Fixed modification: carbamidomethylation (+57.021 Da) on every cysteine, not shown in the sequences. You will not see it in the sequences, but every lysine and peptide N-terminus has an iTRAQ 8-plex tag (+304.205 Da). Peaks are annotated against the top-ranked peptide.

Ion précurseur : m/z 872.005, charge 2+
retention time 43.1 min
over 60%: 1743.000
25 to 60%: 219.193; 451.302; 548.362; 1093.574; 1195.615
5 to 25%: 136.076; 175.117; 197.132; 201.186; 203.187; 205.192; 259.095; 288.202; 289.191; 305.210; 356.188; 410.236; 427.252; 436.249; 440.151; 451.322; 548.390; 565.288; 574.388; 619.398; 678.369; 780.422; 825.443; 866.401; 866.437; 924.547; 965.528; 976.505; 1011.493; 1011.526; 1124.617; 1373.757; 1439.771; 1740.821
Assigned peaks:
305.210 → whole tag
436.249 → b1
451.322 → y1
548.362 → y2
565.288 → b2
619.398 → y3
678.369 → b3
825.443 → b4
1011.526 → b6
1195.615 → b8
Putative peptide: MELFADIAPK
Conf.: 99%
Matched intensity: 25%; Cleavages seen: 8 of 9; Taxon: Arachis hypogaea; Order not shown by the fragments: A5-D6

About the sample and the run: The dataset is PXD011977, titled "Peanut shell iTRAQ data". This one is from Arachis hypogaea. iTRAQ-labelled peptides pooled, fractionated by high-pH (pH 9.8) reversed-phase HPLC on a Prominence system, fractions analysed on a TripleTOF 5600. Conditions of this sample: run type: fraction series; material: shell; extract: high-pH reversed-phase peptide fraction; itraq channels: mixed treatment conditions. Peptides were generated by digestion with trypsin. The measurements were made on TripleTOF 5600.